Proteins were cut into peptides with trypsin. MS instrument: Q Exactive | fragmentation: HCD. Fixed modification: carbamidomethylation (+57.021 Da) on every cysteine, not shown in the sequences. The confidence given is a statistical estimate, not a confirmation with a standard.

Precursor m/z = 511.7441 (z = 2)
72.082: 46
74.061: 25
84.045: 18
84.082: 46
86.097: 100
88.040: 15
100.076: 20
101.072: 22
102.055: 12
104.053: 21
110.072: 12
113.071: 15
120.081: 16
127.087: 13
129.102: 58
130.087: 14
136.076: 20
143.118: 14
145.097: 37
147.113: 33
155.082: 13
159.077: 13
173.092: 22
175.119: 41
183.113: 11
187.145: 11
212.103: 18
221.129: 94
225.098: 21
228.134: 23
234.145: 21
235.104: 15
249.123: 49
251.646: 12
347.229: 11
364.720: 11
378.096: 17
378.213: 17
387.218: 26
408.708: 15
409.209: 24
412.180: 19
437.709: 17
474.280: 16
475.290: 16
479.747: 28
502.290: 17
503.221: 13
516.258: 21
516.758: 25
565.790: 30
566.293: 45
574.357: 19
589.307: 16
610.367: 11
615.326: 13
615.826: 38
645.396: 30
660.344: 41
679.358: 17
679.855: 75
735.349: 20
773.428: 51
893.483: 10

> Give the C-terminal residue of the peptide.
Lysine (K).

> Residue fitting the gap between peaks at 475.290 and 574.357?
Delta = 99.067; match: valine (V) (residue mass 99.068).

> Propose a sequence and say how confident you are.
  DDM(ox)AVQISK 0.99

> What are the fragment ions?
72.082 -> Imm-V | 84.045 -> Imm-Q-NH3 | 84.082 -> Imm-K-NH3 | 86.097 -> Imm-L/I | 88.040 -> a1 | 101.072 -> Imm-Q | 104.053 -> Imm-M | 129.102 -> y1-H2O | 130.087 -> y1-NH3 | 147.113 -> y1 | 234.145 -> y2 | 347.229 -> y3 | 378.096 -> b3 | 475.290 -> y4 | 479.747 -> prec-CH4SO 2+ | 574.357 -> y5 | 645.396 -> y6

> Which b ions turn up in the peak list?
b3.

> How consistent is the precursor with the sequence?
-1.3 ppm, based on a calculated m/z of 511.7448.

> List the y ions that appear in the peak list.
y1, y2, y3, y4, y5 and y6.